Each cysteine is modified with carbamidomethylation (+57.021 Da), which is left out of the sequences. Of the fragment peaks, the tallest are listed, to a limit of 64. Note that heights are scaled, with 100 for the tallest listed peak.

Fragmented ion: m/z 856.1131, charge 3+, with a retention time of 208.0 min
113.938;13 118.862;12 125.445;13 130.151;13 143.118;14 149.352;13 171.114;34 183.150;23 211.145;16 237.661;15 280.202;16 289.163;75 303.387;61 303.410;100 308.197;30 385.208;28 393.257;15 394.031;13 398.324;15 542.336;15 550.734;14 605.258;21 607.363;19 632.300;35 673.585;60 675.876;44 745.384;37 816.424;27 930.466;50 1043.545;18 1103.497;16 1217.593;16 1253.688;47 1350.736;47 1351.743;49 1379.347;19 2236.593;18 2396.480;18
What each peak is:
y2 +NR 289.163
y5 +EVD 632.300
y6 +L 745.384
y7 +A 816.424
y8 +N 930.466
y9 +L 1043.545
y11 +PI 1253.688
y12 +P 1350.736
y12^2 675.876
b2 +AV 171.114
b4 +VD 385.208
b10 1103.497
a2 143.118
internal-LP-CO 183.150
internal-LP 211.145
internal-LPP 308.197
y12 M+1 1351.743
Peptide: AVVDVQFDDNLPPILNALEVDNR (99%)
Monoisotopic mass: 2565.3075 Da | Mass error: +3.9 ppm | Matched intensity: 54% | Backbone bonds with an ion: 11 of 22 | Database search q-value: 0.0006 | Termini: one end was not made by the enzyme | Order not fixed by the main ion series: A1-V2, V3-D4, V5-N10, P13-I14, E19-D21, N22-R23

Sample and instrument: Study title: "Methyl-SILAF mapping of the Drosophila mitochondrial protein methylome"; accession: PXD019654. The sample comes from Drosophila melanogaster. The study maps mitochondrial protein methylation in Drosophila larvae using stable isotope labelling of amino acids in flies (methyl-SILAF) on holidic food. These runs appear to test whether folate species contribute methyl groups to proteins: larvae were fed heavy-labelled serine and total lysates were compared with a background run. The proteins had been digested by trypsin. Spectra were acquired by HCD fragmentation.